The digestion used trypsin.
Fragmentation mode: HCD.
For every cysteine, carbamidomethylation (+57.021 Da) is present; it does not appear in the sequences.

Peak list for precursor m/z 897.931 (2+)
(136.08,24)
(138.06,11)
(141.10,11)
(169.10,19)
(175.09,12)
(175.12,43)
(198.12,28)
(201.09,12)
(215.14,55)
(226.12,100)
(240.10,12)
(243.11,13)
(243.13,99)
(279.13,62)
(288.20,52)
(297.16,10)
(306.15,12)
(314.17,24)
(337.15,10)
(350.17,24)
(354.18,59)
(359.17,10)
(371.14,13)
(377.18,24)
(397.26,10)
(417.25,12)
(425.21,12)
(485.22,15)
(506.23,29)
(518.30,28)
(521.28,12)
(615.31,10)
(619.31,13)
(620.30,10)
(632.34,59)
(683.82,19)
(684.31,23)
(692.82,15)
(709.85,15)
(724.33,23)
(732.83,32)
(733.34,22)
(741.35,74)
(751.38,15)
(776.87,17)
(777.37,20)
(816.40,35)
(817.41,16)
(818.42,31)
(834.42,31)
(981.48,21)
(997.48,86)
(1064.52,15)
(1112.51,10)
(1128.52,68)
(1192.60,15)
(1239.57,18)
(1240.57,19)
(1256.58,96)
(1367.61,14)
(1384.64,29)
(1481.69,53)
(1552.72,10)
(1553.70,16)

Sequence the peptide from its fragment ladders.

From precursor m/z 897.931 and charge 2+, the neutral mass comes to 1793.847 Da.

The y series goes from the C-terminus, and its starting value is water plus a proton (19.018):
y1 175.12: +156.10 = R
y2 288.20: +113.08 = L/I
y3 417.25: +129.05 = E
y4 518.30: +101.05 = T
y5 632.34: +114.04 = N
y6 818.42: +186.08 = W
y7 981.48: +163.06 = Y
y8 1128.52: +147.04 = M(+15.99)
y9 1256.58: +128.06 = Q
y10 1384.64: +128.06 = Q
y11 1481.69: +97.05 = P
y12 1552.72: +71.03 = A
Interval from the last y ion to the full peptide (MH+): 242.13 = a gap that could be E + L/I, or K + N

b ions read from the N-terminal end; the starting point is a proton (1.007):
b2 243.13: +242.12 = a gap that could be E + L/I, or K + N
b3 314.17: +71.04 = A

Sequence with mass gaps: {242.12}APQQM(ox)YWNTELR. L stands for leucine or isoleucine, which have the same mass.

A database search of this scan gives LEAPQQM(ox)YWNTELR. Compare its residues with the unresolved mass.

- LE: calculated 242.127, observed 242.12
Total: 1793.841 Da calculated, 1793.847 Da from the precursor.

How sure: highly likely
Alternatives: LEAPQQMYW(ox)NTELR, less likely
Peaks accounted for for the first candidate: y(1) (175.12), y(2) (288.20), y(3) (417.25), y(4) (518.30), y(5) (632.34), y(6) (818.42), y(7) (981.48), y(8) (1128.52), y(9) (1256.58), y(10) (1384.64), y(10)++ (692.82), y(11) (1481.69), y(11)++ (741.35), y(12) (1552.72), y(12)++ (776.87), b(2) (243.13), b(3) (314.17), y(5)-NH3 (615.31), y(8)-CH4SO (1064.52), y(9)-NH3 (1239.57), y(10)-NH3 (1367.61), y(10)-H2O++ (683.82), y(10)-NH3++ (684.31), y(11)-NH3++ (732.83), b(5)-H2O (521.28), a(2) (215.14), int AP-CO (141.10), int AP (169.10), int PQ-CO (198.12), int EA (201.09), int PQ (226.12), int APQ (297.16), int PQQ (354.18), int APQQ (425.21), imm Y (136.08), y(12)++ iso1 (777.37), y(9)-NH3 iso1 (1240.57)